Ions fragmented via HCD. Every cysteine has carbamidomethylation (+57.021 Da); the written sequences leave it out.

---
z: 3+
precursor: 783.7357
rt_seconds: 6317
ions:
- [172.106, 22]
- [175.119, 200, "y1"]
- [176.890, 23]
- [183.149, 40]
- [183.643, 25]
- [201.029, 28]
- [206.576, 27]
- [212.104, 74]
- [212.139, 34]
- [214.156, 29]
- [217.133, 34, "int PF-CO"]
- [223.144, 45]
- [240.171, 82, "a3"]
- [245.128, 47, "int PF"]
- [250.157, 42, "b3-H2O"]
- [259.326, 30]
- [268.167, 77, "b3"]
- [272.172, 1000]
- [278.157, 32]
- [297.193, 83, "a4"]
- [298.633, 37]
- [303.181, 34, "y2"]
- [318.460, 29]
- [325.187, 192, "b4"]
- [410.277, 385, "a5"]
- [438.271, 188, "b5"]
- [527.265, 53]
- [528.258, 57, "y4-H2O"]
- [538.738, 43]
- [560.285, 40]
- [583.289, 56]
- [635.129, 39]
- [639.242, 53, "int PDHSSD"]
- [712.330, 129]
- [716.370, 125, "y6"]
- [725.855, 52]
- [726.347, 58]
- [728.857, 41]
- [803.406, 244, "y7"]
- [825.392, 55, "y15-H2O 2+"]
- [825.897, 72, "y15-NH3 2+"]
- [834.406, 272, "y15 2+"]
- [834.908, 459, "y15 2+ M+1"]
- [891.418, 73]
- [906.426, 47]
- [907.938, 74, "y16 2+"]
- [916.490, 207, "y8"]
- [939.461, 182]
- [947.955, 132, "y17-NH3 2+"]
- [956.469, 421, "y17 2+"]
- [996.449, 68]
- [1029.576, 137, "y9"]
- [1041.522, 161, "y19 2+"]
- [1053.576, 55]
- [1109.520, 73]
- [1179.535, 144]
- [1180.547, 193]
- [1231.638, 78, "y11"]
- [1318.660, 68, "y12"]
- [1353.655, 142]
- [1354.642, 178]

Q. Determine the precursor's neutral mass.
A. The value is 2348.185 Da, the product of (m/z − 1.00728) and 3.

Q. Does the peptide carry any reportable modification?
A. No.

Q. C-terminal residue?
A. Arginine (R).

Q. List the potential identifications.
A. GPIGIPFPDHSSDILSGLNEQR - confident

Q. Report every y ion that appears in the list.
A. y1, y2, y6, y7, y8, y9, y11, y12, y15, y16, y17 and y19.

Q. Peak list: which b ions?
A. b3, b4 and b5.

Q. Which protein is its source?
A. Zinc finger and BTB domain-containing protein 7A (ZBTB7A, O95365), residues 7 to 28.

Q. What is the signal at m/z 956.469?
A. Assignment for m/z 956.469: y17 2+, i.e. the last 17 residues (PFPDHSSDILSGLNEQR), charge 2+.